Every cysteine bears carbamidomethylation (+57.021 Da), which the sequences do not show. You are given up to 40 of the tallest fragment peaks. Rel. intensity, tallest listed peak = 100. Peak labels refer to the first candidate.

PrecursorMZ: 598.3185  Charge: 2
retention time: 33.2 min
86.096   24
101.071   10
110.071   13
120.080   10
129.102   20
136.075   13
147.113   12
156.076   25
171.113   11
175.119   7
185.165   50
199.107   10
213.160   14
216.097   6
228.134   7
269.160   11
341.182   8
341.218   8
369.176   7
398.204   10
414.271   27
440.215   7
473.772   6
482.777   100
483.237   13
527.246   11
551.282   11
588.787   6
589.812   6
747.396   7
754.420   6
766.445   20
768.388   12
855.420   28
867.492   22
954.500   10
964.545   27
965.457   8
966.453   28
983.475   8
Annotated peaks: 156.076 is y1 +H, 269.160 is y2 +L, 398.204 is y3 +E, 527.246 is y4 +E, 768.388 is y7 +GIA, 855.420 is y8 +S, 983.475 is y9 +Q, 213.160 is b2 +IV, 341.218 is b3 +Q, 966.453 is y9-17, 483.237 is y9-18^2, 185.165 is a2, 589.812 is prec-17^2, 171.113 is int GI, 216.097 is int QS, 228.134 is int VQ, 86.096 is Imm-L/I, 101.071 is Imm-Q, 110.071 is Imm-H
Peptide: IVQSGIAEELH
Conf.: high
Modified residues: none | Formula: C52H86N14O18 | Monoisotopic mass: 1194.6245 Da | Intensity explained: 46% | Backbone bonds with an ion: 7 of 10 | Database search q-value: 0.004 | Protein: Holliday junction branch migration complex subunit RuvA (ruvA, A0A2M8M817) | Cleavage: one end was not made by the enzyme | Stretches of unproven order: I1-V2, G5-A7

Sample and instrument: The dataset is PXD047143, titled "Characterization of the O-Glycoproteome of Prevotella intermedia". The analysed material came from Prevotella intermedia ATCC 25611 = DSM 20706. Cells lysed and fractionated; SDS-PAGE into 12 gel segments, in-gel trypsin digestion; Dionex UHPLC with Orbitrap Fusion Lumos, FAIMS, HCD/CID/ETD/EThcD. Sample conditions: strain: ATCC 25611. The digest was prepared with trypsin. Instrument for these spectra: Orbitrap Fusion Lumos.